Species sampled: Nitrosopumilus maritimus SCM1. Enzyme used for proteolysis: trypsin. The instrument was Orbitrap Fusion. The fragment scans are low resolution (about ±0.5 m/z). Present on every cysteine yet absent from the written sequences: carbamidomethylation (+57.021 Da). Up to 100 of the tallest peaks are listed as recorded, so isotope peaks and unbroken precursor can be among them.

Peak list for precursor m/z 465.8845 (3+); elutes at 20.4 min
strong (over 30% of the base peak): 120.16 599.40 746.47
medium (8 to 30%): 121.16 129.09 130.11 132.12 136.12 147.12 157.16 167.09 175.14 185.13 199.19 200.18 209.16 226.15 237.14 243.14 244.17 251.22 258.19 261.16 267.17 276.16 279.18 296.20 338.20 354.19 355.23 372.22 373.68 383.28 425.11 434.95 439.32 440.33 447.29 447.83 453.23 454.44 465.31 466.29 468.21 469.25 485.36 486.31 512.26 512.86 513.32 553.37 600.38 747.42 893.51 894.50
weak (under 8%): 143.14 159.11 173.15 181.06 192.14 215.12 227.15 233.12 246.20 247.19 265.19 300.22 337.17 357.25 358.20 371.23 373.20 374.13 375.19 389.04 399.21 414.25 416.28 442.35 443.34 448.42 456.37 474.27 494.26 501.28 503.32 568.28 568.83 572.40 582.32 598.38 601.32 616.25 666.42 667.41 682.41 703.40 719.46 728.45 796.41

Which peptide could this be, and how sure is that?
NQEMFFSEHVK
Estimated confidence: 0.99

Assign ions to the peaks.
147.12 -> y1+, 246.20 -> y2+, 383.28 -> y3+, 512.26 -> y4+, 599.40 -> y5+, 300.22 -> y5++, 746.47 -> y6+, 373.68 -> y6++, 893.51 -> y7+, 447.29 -> y7++, 512.86 -> y8++, 243.14 -> b2+, 372.22 -> b3+, 503.32 -> b4+, 399.21 -> b6++, 728.45 -> y6-H2O+, 226.15 -> b2-NH3+, 354.19 -> b3-H2O+, 215.12 -> a2+, 120.16 -> Imm-F, 373.20 -> b3+ M+1, 600.38 -> y5+ M+1, 894.50 -> y7+ M+1

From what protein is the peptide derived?
Histidine kinase (Nmar_0189, A9A1W4), residues 269 to 279.

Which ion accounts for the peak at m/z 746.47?
At m/z 746.47: y6+, corresponding to the last 6 residues (FSEHVK), charge 1+.

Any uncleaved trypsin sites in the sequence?
Missed sites: 0.

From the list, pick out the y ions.
y1, y2, y3, y4, y5, y6, y7 and y8.